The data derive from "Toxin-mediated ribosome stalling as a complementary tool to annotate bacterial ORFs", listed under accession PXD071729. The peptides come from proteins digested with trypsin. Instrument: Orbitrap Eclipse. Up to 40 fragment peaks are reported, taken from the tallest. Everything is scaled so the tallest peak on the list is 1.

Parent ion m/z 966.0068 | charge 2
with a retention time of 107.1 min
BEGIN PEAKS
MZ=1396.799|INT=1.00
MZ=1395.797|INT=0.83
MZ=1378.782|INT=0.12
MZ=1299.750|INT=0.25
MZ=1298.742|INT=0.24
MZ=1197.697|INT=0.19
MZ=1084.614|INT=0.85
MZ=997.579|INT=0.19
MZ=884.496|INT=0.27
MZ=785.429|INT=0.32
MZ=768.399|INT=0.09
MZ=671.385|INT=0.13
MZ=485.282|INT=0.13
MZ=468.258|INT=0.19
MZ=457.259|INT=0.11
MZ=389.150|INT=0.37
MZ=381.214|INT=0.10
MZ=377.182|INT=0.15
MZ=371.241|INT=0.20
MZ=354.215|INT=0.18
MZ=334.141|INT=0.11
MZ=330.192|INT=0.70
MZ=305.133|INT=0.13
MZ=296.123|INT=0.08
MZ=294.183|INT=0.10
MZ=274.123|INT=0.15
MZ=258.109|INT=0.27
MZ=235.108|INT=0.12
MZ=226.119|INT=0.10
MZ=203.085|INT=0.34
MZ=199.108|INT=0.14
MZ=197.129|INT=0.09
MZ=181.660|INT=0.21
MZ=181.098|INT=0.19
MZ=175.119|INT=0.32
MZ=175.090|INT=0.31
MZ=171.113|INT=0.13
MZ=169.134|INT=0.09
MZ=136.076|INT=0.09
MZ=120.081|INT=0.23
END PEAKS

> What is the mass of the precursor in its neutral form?
The neutral mass is 1929.999 Da, from (m/z − 1.00728) × 2.

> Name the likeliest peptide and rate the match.
MAADFPTISLVNSVNPVR - confident, 99%

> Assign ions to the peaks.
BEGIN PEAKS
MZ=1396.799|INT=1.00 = y13 isotope
MZ=1395.797|INT=0.83 = y13
MZ=1378.782|INT=0.12 = y13-NH3
MZ=1299.750|INT=0.25 = y12 isotope
MZ=1298.742|INT=0.24 = y12
MZ=1197.697|INT=0.19 = y11
MZ=1084.614|INT=0.85 = y10
MZ=997.579|INT=0.19 = y9
MZ=884.496|INT=0.27 = y8
MZ=785.429|INT=0.32 = y7
MZ=768.399|INT=0.09 = y7-NH3
MZ=671.385|INT=0.13 = y6
MZ=485.282|INT=0.13 = y4
MZ=468.258|INT=0.19 = y4-NH3
MZ=457.259|INT=0.11 = unassigned
MZ=389.150|INT=0.37 = b4
MZ=381.214|INT=0.10 = unassigned
MZ=377.182|INT=0.15 = unassigned
MZ=371.241|INT=0.20 = y3
MZ=354.215|INT=0.18 = y3-NH3
MZ=334.141|INT=0.11 = int ADF
MZ=330.192|INT=0.70 = unassigned
MZ=305.133|INT=0.13 = unassigned
MZ=296.123|INT=0.08 = unassigned
MZ=294.183|INT=0.10 = unassigned
MZ=274.123|INT=0.15 = b3
MZ=258.109|INT=0.27 = int AAD
MZ=235.108|INT=0.12 = unassigned
MZ=226.119|INT=0.10 = unassigned
MZ=203.085|INT=0.34 = b2
MZ=199.108|INT=0.14 = int PT
MZ=197.129|INT=0.09 = int PV
MZ=181.660|INT=0.21 = unassigned
MZ=181.098|INT=0.19 = int PT-H2O
MZ=175.119|INT=0.32 = y1
MZ=175.090|INT=0.31 = a2
MZ=171.113|INT=0.13 = int PT-CO
MZ=169.134|INT=0.09 = int PV-CO
MZ=136.076|INT=0.09 = unassigned
MZ=120.081|INT=0.23 = imm(F)
END PEAKS

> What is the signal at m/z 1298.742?
The identity of the m/z 1298.742 peak is y12: the last 12 residues (TISLVNSVNPVR), charge 1+.

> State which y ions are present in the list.
y1, y3, y4, y6, y7, y8, y9, y10, y11, y12 and y13.

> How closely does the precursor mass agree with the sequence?
Theory gives m/z 966.0064; the error is then +0.4 ppm.

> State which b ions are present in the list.
b2, b3 and b4.